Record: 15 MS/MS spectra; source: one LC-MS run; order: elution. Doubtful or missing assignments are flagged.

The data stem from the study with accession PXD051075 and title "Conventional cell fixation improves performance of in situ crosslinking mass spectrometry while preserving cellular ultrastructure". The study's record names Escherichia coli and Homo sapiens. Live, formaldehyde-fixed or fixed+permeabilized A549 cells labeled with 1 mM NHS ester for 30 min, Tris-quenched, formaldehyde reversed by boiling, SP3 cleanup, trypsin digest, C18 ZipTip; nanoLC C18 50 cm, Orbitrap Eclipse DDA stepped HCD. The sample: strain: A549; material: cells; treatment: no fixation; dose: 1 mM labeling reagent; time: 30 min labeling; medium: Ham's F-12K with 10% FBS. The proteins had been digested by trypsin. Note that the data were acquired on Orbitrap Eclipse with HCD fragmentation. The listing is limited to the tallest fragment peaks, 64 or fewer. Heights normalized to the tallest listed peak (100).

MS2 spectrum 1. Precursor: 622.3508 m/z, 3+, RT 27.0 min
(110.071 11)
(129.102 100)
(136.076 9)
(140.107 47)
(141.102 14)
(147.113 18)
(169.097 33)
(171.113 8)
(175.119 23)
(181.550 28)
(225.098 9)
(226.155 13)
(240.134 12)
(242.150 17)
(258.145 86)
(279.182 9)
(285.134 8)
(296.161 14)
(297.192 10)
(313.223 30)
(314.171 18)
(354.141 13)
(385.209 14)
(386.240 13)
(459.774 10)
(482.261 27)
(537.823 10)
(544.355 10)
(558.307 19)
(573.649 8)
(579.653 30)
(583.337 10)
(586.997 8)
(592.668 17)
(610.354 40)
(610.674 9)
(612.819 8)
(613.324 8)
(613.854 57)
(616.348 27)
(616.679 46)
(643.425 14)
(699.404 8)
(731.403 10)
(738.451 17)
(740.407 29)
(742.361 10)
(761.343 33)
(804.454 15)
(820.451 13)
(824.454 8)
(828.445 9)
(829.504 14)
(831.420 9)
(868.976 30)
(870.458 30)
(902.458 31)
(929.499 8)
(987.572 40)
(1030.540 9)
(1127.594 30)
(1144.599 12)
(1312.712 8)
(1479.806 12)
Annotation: 258.145 y3 +PAA | 386.240 y4 +K | 699.404 y6 +EK[Propionyl] | 828.445 y7 +E | 929.499 y8 +T | 1030.540 y9 +T | 1127.594 y10 +P | 820.451 y14^2 | 868.976 y15^2 +P | 579.653 y15^3 | 226.155 b2 +KP | 297.192 b3 +A | 610.354 b5 +EK[Propionyl] | 738.451 b6 +K | 1479.806 b12 | 740.407 b12^2 | 804.454 b13^2 +K | 240.134 y3-18 | 279.182 b3-18 | 459.774 b8-18^2 | 731.403 b12-18^2 | 616.348 precursor-18^3 | 616.679 precursor-17^3 | 385.209 AEK[Propionyl] internal | 482.261 PAEK[Propionyl] internal | 742.361 PTTEEK[Propionyl] internal
Rank 1: KPAEK[Propionyl]KPTTEEK[Propionyl]KPAA, 65%; else KPAEKK[Propionyl]PTTEEK[Propionyl]KPAA, 5%

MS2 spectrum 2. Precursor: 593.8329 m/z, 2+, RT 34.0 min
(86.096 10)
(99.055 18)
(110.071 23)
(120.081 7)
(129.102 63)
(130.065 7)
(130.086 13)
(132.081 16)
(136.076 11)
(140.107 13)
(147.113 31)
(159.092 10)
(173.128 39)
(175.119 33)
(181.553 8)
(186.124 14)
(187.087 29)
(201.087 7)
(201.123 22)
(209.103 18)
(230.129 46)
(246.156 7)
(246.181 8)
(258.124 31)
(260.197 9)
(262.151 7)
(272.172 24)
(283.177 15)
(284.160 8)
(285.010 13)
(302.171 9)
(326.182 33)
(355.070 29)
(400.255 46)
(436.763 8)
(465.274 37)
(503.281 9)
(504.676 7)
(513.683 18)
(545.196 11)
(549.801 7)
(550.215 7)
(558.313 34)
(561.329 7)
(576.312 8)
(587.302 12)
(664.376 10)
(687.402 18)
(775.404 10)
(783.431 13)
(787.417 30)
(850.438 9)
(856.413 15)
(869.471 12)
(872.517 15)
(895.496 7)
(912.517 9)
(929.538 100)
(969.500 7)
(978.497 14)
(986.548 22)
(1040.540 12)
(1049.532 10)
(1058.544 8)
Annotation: 147.113 y1 +K | 260.197 y2 +L | 503.281 y4 +EN | 687.402 y5 +K[Propionyl] | 872.517 y7 +GK | 436.763 y7^2 | 929.538 y8 +G | 465.274 y8^2 | 558.313 y9^2 +W | 258.124 b2 +AW | 129.102 y1-18 | 130.086 y1-17 | 912.517 y8-17 | 549.801 y9-17^2 | 230.129 a2 | 86.096 immonium L/I | 159.092 immonium W
Rank 1: AWGGKK[Propionyl]ENLK, 85%
Elemental formula: C54H87N15O15; Share of listed intensity explained: 39%; Order not shown by the fragments: G4-K5, E7-N8

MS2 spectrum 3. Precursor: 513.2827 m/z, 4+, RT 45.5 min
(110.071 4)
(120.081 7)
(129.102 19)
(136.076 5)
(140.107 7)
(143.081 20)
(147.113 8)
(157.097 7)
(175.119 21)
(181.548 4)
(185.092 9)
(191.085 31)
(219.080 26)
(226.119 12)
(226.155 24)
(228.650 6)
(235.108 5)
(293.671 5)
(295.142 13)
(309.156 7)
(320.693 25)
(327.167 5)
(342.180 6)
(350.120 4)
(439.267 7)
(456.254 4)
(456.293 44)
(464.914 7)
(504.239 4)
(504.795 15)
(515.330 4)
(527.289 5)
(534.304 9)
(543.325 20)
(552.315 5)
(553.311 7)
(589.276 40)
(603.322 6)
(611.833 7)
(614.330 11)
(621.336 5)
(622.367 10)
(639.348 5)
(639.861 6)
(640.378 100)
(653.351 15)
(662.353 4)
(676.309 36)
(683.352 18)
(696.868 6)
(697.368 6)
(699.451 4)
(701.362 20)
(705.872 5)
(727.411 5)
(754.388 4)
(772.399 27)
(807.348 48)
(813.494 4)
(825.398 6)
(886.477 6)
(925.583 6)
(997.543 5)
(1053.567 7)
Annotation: 175.119 y1 +R | 456.293 y3 +PK[Propionyl] | 228.650 y3^2 | 543.325 y4 +S | 640.378 y5 +P | 320.693 y5^2 | 727.411 y6 +S | 1053.567 y9 +PQT | 527.289 y9^2 | 639.861 y11^2 +PK | 614.330 b6 | 701.362 b7 +S | 772.399 b8 +A | 997.543 b10 +PK | 611.833 b12^2 +PQ | 662.353 b13^2 +T | 705.872 b14^2 +S | 439.267 y3-17 | 622.367 y5-18 | 683.352 b7-18 | 342.180 b7-18^2 | 603.322 b12-17^2 | 653.351 b13-18^2 | 696.868 b14-18^2 | 157.097 SP-28 internal | 185.092 SP internal | 226.119 PQ internal | 226.155 PK internal | 235.108 FS internal | 309.156 PQT-18 internal | 327.167 PQT internal | 552.315 PKPQT internal | 639.348 PKPQTS internal | 120.081 immonium F | 697.368 b14-18^2+i
Rank 1: SGPKPFSAPKPQTSPSPK[Propionyl]R, 90%
Elemental formula: C92H148N26O27; Share of listed intensity explained: 57%; Order not shown by the fragments: S1-F6, P9-K10, P11-Q12, P17-K18

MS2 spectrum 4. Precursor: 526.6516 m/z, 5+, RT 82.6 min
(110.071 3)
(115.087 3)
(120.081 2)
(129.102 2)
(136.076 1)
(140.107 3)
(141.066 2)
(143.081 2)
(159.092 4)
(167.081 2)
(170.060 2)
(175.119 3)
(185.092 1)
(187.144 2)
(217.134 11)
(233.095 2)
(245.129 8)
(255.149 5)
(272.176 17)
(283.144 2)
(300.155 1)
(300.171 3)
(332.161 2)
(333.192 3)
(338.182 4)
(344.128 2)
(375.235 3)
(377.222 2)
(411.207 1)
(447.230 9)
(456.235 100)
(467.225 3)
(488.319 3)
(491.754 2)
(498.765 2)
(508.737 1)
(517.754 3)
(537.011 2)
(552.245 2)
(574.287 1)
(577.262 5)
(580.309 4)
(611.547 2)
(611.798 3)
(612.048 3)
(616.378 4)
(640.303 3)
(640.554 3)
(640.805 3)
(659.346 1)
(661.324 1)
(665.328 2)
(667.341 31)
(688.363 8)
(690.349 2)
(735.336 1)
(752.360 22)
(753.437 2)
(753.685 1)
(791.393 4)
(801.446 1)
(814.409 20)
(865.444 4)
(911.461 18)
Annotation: 175.119 y1 +R | 375.235 y3 +SL | 488.319 y4 +L | 616.378 y5 +Q | 753.437 y6 +H | 377.222 y6^2 | 498.765 y8^2 +NE | 735.336 y12^2 | 753.685 y18^3 | 611.798 y10-18^2 | 110.071 immonium H | 120.081 immonium F | 136.076 immonium Y
Rank 1: ADK[Propionyl]DYHFKVDNDENEHQLSLR, 25%; else ADKDYHFK[Propionyl]VDNDENEHQLSLR, 10%

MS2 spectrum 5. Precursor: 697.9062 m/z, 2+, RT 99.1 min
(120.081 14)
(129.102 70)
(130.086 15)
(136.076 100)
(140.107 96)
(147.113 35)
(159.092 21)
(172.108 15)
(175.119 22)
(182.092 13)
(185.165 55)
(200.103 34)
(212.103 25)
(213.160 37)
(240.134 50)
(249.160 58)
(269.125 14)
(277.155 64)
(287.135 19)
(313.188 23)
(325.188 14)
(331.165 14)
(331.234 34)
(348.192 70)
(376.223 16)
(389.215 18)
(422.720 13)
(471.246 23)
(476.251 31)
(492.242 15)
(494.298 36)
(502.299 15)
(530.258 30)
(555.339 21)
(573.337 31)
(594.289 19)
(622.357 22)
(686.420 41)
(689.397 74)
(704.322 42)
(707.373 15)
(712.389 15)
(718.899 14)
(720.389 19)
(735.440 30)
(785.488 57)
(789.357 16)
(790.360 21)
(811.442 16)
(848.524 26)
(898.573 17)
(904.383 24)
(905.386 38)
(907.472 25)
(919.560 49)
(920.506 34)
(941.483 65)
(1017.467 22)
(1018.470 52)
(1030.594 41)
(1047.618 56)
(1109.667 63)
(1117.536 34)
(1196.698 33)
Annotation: 147.113 y1 +K | 331.234 y2 +K[Propionyl] | 494.298 y3 +Y | 622.357 y4 +Q | 735.440 y5 +L | 848.524 y6 +L | 919.560 y7 +A | 1047.618 y8 +Q | 348.192 b2 +YK[Propionyl] | 476.251 b3 +Q | 129.102 y1-18 | 130.086 y1-17 | 1030.594 y8-17 | 331.165 b2-17 | 530.258 b4-17 | 689.397 precursor-17^2 | 313.188 QAL internal | 136.076 immonium Y
Rank 1: YK[Propionyl]QALLQYK[Propionyl]K, 90%
Elemental formula: C67H107N15O17; Share of listed intensity explained: 35%; Order not shown by the fragments: Y1-K2

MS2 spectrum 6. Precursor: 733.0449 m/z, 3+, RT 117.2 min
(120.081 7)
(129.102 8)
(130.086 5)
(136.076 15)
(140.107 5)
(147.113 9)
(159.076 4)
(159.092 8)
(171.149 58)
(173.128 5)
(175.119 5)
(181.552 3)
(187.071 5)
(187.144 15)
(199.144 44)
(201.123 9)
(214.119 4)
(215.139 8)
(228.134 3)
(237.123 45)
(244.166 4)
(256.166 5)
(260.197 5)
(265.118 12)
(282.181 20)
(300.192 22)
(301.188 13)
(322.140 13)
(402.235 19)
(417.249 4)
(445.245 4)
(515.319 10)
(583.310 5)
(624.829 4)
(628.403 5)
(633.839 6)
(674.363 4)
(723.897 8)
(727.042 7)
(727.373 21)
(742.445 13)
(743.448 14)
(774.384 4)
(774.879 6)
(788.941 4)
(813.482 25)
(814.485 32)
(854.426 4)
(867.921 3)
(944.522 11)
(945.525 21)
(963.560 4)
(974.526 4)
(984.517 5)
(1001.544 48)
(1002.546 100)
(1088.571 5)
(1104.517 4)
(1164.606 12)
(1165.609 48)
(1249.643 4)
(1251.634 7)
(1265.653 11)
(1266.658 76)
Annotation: 147.113 y1 +K | 260.197 y2 +L | 788.941 y11^2 | 984.517 y14^2 +DFE | 129.102 y1-18 | 130.086 y1-17 | 633.839 y9-17^2 | 774.384 b12-18^2 | 774.879 b12-17^2 | 867.921 b13-17^2 | 727.042 precursor-18^3 | 727.373 precursor-17^3 | 120.081 immonium F | 159.092 immonium W
Rank 1: QTDFEHRIPK[Propionyl]EQWWLK, 25%

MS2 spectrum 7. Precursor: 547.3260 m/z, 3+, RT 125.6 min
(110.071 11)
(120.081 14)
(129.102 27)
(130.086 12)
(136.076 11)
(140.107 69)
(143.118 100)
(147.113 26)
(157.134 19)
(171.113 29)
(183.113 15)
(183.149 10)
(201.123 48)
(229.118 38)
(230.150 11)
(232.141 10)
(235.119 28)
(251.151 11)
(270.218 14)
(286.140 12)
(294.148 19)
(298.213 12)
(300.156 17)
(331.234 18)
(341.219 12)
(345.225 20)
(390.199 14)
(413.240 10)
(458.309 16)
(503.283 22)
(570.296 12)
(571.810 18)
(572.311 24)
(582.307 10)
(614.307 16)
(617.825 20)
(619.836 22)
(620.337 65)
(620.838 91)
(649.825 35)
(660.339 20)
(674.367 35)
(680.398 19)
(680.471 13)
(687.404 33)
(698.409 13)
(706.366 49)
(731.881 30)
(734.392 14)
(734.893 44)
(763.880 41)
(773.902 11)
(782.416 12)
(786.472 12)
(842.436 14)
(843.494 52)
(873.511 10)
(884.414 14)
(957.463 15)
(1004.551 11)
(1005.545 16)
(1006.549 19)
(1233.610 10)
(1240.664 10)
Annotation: 147.113 y1 +K | 390.199 y3 +NE | 503.283 y4 +I | 687.404 y5 +K[Propionyl] | 786.472 y6 +V | 843.494 y7 +G | 298.213 b2 +K[Propionyl]I | 698.409 b6 | 129.102 y1-18 | 130.086 y1-17 | 680.398 b6-18 | 157.134 a1 | 270.218 a2
Rank 1: K[Propionyl]IGLETVGVK[Propionyl]INEK, 90%
Elemental formula: C74H130N18O23; Share of listed intensity explained: 18%; Order not shown by the fragments: K1-I2, G3-T6, N12-E13

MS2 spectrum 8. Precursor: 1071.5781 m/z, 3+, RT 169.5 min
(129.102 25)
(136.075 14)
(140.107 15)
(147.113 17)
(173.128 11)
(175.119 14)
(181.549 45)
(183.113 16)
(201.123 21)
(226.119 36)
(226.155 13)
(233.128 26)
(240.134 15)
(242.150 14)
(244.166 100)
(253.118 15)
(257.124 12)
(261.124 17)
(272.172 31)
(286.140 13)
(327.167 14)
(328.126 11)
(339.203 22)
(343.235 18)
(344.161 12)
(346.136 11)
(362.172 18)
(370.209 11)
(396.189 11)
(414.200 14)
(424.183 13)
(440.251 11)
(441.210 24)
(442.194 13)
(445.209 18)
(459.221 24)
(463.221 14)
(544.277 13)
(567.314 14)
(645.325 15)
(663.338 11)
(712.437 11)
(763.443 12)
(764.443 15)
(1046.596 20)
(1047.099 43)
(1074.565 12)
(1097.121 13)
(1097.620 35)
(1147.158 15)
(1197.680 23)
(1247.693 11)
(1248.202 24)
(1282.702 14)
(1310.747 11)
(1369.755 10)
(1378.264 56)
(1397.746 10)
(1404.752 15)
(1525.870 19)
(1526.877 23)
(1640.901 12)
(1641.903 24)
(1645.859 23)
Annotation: 147.113 y1 +K | 244.166 y2 +P | 343.235 y3 +V | 712.437 y6 +QQL | 1526.877 y12 | 1640.901 y13 +N | 1046.596 y17^2 | 1097.121 y18^2 +T | 1247.693 y21^2 +TTV | 201.123 b2 +LS | 459.221 b5 +GSN | 129.102 y1-18 | 226.155 y2-18 | 183.113 b2-18 | 240.134 b3-18 | 327.167 b4-18 | 441.210 b5-18 | 442.194 b5-17 | 173.128 a2 | 339.203 PQI internal | 344.161 PYT-18 internal | 346.136 SGSN internal | 362.172 PYT internal | 370.209 QQL internal | 440.251 TPQI internal | 463.221 PYTT internal | 663.338 PYTTVT internal | 136.075 immonium Y | 1047.099 y17^2+i | 1248.202 y21^2+i | 1641.903 y13+i
Rank 1: LSGSNPYTTVTPQIINSKWEK[Carbamidomethyl]VQQLVPK, 20%; else LSGSNPYTTVTPQIINSK[Carbamidomethyl]WEKVQQLVPK, 15%

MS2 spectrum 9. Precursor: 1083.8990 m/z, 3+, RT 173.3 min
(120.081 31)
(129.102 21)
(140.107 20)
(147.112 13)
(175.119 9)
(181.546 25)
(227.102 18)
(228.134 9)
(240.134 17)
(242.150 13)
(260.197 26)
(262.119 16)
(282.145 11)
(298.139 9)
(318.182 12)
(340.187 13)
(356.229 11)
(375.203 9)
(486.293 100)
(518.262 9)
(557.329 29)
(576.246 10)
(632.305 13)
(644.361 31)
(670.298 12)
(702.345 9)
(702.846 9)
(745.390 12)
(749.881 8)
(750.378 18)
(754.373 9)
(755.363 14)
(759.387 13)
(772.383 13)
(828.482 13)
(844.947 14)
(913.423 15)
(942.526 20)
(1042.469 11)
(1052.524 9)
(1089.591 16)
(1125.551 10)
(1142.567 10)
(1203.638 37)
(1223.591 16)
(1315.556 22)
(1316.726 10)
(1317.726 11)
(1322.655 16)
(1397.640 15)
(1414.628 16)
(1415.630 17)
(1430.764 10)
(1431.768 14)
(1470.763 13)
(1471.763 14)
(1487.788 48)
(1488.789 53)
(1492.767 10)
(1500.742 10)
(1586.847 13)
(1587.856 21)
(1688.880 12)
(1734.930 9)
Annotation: 147.112 y1 +K | 260.197 y2 +L | 486.293 y4 +PE | 557.329 y5 +A | 644.361 y6 +S | 828.482 y7 +K[Propionyl] | 942.526 y8 +N | 1089.591 y9 +F | 1203.638 y10 +N | 1316.726 y11 +L | 1430.764 y12 +N | 1487.788 y13 +G | 1586.847 y14 +V | 356.229 b3 +QKV | 772.383 b7 | 1142.567 b11 | 702.345 b13^2 +FN | 129.102 y1-18 | 1470.763 y13-17 | 240.134 b2-17 | 120.081 b2-18^2 | 754.373 b7-18 | 755.363 b7-17 | 1125.551 b11-17 | 749.881 b14-18^2 | 750.378 b14-17^2 | 227.102 EP internal | 228.134 NL internal | 262.119 FN internal | 298.139 APE internal | 340.187 PEL internal | 375.203 FNL internal | 518.262 PTTAF internal | 632.305 PTTAFN internal | 702.846 b13^2+i | 1317.726 y11+i | 1431.768 y12+i | 1471.763 y13-17+i | 1488.789 y13+i | 1587.856 y14+i
Rank 1: QKVEGTEPTTAFNLFVGNLNFNK[Propionyl]SAPELK, 90%
Elemental formula: C147H229N37O46; Share of listed intensity explained: 70%; Order not shown by the fragments: Q1-V3, E4-E7, P8-A11, F12-N13, L14-F15, P26-E27

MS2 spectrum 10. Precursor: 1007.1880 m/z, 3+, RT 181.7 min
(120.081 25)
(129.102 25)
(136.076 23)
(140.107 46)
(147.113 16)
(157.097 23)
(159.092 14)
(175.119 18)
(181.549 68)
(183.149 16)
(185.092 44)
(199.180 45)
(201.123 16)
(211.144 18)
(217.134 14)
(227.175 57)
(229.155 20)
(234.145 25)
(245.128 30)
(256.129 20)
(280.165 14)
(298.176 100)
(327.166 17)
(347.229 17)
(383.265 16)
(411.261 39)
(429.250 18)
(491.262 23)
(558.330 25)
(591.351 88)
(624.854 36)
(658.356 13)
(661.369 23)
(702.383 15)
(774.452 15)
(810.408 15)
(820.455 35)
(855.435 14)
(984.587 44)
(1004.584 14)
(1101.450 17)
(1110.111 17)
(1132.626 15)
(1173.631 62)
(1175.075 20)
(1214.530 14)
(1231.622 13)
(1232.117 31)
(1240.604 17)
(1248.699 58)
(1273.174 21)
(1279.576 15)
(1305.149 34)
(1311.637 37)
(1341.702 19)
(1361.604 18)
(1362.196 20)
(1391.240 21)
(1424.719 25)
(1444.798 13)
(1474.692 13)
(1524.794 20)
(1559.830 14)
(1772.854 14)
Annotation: 147.113 y1 +K | 234.145 y2 +S | 347.229 y3 +I | 591.351 y5 +PF | 820.455 y7 +TQ | 1004.584 y8 +K[Propionyl] | 1248.699 y10 +PF | 624.854 y10^2 | 1175.075 y20^2 | 1231.622 y21^2 +I | 1305.149 y22^2 +F | 185.092 b2 +SP | 298.176 b3 +I | 411.261 b4 +I | 558.330 b5 +F | 129.102 y1-18 | 702.383 y6-17 | 280.165 b3-18 | 157.097 a2 | 383.265 a4 | 327.166 TQP internal | 429.250 PFK[Propionyl] internal | 658.356 PFK[Propionyl]TQ internal | 120.081 immonium F | 1232.117 y21^2+i
Rank 1: SPIIFIGTGEHIDDFEPFK[Propionyl]TQPFISK, 90%
Elemental formula: C143H211N31O41; Share of listed intensity explained: 45%; Order not shown by the fragments: S1-P2, G7-E16, P17-F18, T20-Q21, P22-F23

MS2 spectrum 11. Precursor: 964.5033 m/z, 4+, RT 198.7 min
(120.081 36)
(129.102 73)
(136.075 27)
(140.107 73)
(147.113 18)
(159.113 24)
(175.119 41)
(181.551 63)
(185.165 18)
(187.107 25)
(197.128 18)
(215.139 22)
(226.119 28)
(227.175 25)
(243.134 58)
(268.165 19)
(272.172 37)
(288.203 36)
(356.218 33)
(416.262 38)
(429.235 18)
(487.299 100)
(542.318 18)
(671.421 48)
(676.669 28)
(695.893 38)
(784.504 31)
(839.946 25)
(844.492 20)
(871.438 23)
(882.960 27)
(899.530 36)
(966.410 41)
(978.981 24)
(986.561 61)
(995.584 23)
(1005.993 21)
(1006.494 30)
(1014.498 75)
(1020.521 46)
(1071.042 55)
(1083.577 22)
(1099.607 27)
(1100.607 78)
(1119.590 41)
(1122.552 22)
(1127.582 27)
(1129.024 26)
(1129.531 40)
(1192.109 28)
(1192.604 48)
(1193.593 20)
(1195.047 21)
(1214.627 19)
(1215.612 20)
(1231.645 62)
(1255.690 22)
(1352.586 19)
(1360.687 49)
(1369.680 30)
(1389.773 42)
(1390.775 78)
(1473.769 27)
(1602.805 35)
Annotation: 175.119 y1 +R | 288.203 y2 +L | 416.262 y3 +Q | 487.299 y4 +A | 671.421 y5 +K[Propionyl] | 784.504 y6 +L | 899.530 y7 +D | 986.561 y8 +S | 1100.607 y9 +N | 1231.645 y10 +M | 1360.687 y11 +E | 1473.769 y12 +L | 1602.805 y13 +E | 1083.577 y9-17 | 1214.627 y10-17 | 268.165 b5-17^2 | 1369.680 b25-17^2 | 185.165 a2 | 356.218 LLE internal | 120.081 immonium F
Rank 1: IVKPNGEKPDEFESGISQALLELEMNSDLK[Propionyl]AQLR, 40%

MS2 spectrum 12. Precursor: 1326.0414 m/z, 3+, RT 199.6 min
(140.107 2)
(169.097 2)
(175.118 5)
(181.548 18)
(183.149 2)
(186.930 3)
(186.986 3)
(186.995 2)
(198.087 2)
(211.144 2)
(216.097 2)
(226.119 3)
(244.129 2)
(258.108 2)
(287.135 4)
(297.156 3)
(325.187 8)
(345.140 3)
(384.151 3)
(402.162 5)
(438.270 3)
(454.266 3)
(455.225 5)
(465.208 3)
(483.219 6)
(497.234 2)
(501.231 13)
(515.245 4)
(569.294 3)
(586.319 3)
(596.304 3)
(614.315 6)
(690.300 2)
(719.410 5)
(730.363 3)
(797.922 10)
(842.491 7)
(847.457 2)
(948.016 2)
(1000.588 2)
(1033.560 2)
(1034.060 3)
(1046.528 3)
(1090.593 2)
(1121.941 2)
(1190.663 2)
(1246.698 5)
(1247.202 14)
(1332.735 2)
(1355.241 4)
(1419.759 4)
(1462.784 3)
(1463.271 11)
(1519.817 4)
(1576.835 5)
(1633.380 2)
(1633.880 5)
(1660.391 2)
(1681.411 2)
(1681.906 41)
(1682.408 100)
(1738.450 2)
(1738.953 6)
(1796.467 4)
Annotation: 175.118 y1 +R | 948.016 y16^2 | 1034.060 y18^2 +TA | 1090.593 y19^2 +L | 1190.663 y21^2 +SL | 1247.202 y22^2 +L | 1355.241 y24^2 +TD | 1419.759 y25^2 +E | 1463.271 y26^2 +S | 1519.817 y27^2 +I | 1576.835 y28^2 +N | 1633.380 y29^2 +I | 1681.906 y30^2 +P | 1738.450 y31^2 +I | 244.129 b3 +VGS | 501.231 b6 +AAD | 614.315 b7 +I | 226.119 b3-18 | 297.156 b4-18 | 483.219 b6-18 | 596.304 b7-18 | 1033.560 b11-18 | 586.319 a7 | 198.087 GSA-18 internal | 216.097 GSA internal | 258.108 AAD internal | 287.135 GSAA internal | 325.187 PIN internal | 345.140 SAAD internal | 438.270 IPIN internal | 1633.880 y29^2+i | 1682.408 y30^2+i | 1738.953 y31^2+i
Rank 1: VGSAADIPINISETDLSLLTATVVPPSGREEPC[Carbamidomethyl]LLK[Carbamidomethyl]R, 30%

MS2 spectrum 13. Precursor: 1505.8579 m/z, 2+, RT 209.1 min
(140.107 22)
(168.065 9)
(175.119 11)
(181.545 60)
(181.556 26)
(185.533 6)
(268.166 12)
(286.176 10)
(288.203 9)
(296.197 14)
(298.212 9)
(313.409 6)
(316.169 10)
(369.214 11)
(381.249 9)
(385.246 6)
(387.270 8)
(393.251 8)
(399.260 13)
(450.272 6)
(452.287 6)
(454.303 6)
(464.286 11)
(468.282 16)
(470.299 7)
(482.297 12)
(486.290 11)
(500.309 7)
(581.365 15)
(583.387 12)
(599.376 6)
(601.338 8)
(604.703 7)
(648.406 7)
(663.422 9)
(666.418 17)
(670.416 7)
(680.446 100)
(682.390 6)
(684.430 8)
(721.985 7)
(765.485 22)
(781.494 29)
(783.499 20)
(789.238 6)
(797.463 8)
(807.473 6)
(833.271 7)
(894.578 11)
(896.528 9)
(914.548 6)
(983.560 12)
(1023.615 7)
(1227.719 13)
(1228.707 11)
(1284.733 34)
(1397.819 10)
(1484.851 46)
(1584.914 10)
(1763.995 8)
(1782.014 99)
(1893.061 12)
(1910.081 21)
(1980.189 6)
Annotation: 175.119 y1 +R | 288.203 y2 +L | 387.270 y3 +V | 583.387 y5 +PV | 680.446 y6 +P | 781.494 y7 +T | 894.578 y8 +I | 1023.615 y9 +E | 1227.719 y11 +GF | 1284.733 y12 +G | 1397.819 y13 +L | 1484.851 y14 +S | 1782.014 y17 +PTV | 1910.081 y18 +Q | 385.246 b4 | 486.290 b5 +T | 599.376 b6 +L | 783.499 b7 +K[Propionyl] | 914.548 b8 +M | 1228.707 b11 +SVQ | 663.422 y6-17 | 1763.995 y17-18 | 1893.061 y18-17 | 296.197 b3-18 | 468.282 b5-18 | 581.365 b6-18 | 765.485 b7-18 | 896.528 b8-18 | 983.560 b9-18 | 268.166 TLA-18 internal | 286.176 TLA internal | 298.212 LK[Propionyl] internal | 316.169 K[Propionyl]M internal | 381.249 TLK[Propionyl]-18 internal | 393.251 PPVV internal | 399.260 TLK[Propionyl] internal | 470.299 ATLK[Propionyl] internal
Rank 1: VTLATLK[Propionyl]MSVQPTVSLGGFEITPPVVLR at M+1, 90%
Elemental formula: C138H233N33O39S; Share of listed intensity explained: 69%; Order not shown by the fragments: V1-A4, S9-V10, P12-V14, G18-F19, P24-V25

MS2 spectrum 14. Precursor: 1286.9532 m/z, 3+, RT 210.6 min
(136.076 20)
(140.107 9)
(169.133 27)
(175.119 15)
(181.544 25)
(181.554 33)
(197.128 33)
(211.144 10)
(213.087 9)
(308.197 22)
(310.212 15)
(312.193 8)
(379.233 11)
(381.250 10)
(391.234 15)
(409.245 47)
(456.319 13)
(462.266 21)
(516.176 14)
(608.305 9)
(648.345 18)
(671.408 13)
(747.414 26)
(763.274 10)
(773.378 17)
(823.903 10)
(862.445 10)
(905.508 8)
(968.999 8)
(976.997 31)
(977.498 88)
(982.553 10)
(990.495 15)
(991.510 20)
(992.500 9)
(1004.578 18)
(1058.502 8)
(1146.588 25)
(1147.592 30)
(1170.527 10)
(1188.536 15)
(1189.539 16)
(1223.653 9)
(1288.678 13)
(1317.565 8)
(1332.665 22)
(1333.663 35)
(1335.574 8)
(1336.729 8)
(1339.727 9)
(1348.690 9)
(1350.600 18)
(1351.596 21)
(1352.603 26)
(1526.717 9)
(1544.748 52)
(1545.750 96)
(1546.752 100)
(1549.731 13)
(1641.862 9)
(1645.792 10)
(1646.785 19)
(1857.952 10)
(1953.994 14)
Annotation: 175.119 y1 +R | 462.266 y4 +SSL | 648.345 y5 +W | 747.414 y6 +V | 862.445 y7 +D | 990.495 y8 +Q | 1146.588 y10 +GV | 1332.665 y11 +W | 1544.748 y13 +PD | 1645.792 y14 +T | 976.997 y17^2 +PPL | 1350.600 b14 | 608.305 b7-18 | 308.197 PPL internal | 310.212 PVI internal | 312.193 PLT internal | 409.245 PPLT internal | 136.076 immonium Y | 1147.592 y10+i | 1333.663 y11+i | 1351.596 b14+i | 1352.603 b14+2i | 1545.750 y13+i | 1546.752 y13+2i | 1646.785 y14+i
Rank 1: SN[Deamidated]GLGPVMSGNTAYPVISC[Carbamidomethyl]PPLTPDWGVQDVWSSLR, 25%; else SNGLGPVMSGNTAYPVISC[Carbamidomethyl]PPLTPDWGVQ[Deamidated]DVWSSLR, 25%

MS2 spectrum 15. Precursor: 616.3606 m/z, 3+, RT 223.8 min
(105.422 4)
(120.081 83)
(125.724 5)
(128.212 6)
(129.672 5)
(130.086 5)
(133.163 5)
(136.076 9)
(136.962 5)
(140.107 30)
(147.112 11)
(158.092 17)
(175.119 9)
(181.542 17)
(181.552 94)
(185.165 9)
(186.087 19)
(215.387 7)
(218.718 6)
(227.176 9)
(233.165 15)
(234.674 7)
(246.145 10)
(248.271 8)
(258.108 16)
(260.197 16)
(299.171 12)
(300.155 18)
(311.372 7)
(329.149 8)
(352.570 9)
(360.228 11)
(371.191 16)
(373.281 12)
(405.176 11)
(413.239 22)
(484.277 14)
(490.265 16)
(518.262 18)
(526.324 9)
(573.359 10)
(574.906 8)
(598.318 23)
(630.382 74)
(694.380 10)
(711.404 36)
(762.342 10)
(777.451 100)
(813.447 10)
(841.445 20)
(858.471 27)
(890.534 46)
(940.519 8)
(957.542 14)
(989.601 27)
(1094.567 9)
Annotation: 147.112 y1 +K | 260.197 y2 +L | 373.281 y3 +I | 573.359 y5 +AE | 630.382 y6 +G | 777.451 y7 +F | 890.534 y8 +L | 989.601 y9 +V | 186.087 b2 +NA | 299.171 b3 +I | 598.318 b5 +DK[Propionyl] | 711.404 b6 +L | 858.471 b7 +F | 957.542 b8 +V | 130.086 y1-17 | 694.380 b6-17 | 841.445 b7-17 | 940.519 b8-17 | 158.092 a2 | 227.176 IL internal | 258.108 GAE internal | 300.155 DK[Propionyl] internal | 360.228 LFV internal | 371.191 GAEI internal | 405.176 FGAE internal | 413.239 IDK[Propionyl] internal | 484.277 AIDK[Propionyl] internal | 526.324 IDK[Propionyl]L internal | 120.081 immonium F
Rank 1: NAIDK[Propionyl]LFVLFGAEILK, 85%
Elemental formula: C89H143N19O23; Share of listed intensity explained: 67%; Order not shown by the fragments: N1-A2, D4-K5, A12-E13